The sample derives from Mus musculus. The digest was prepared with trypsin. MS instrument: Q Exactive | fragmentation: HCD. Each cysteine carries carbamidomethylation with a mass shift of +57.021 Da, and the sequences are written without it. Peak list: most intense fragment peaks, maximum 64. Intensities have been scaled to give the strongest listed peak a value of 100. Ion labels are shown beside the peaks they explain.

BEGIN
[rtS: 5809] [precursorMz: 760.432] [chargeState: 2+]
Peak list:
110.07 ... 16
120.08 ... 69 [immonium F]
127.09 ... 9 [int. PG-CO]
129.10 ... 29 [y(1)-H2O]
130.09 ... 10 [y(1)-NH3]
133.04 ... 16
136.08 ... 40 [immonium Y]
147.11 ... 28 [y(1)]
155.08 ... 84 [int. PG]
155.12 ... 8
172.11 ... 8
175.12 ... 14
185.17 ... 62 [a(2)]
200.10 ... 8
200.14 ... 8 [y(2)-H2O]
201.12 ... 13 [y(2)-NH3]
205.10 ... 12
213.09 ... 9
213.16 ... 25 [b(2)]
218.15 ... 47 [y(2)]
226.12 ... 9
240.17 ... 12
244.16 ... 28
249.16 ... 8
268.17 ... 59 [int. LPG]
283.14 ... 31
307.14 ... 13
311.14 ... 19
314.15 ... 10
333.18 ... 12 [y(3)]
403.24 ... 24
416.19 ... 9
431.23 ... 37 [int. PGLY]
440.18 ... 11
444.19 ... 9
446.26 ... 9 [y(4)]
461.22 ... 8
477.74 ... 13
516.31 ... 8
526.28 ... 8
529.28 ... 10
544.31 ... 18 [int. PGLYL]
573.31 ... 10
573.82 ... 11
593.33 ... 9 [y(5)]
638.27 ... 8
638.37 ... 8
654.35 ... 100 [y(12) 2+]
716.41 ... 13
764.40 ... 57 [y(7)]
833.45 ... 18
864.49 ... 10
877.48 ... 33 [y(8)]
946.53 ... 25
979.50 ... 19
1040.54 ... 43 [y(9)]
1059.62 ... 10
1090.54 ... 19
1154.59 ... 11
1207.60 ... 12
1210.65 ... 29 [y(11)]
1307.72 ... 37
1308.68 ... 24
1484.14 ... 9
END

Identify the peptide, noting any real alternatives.
VLPGLYLGNFIDAK
Estimated probability: 99%
Other contenders: nothing close

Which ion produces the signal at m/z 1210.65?
You are looking at y(11) at m/z 1210.65, which corresponds to the last 11 residues (GLYLGNFIDAK), charge 1+.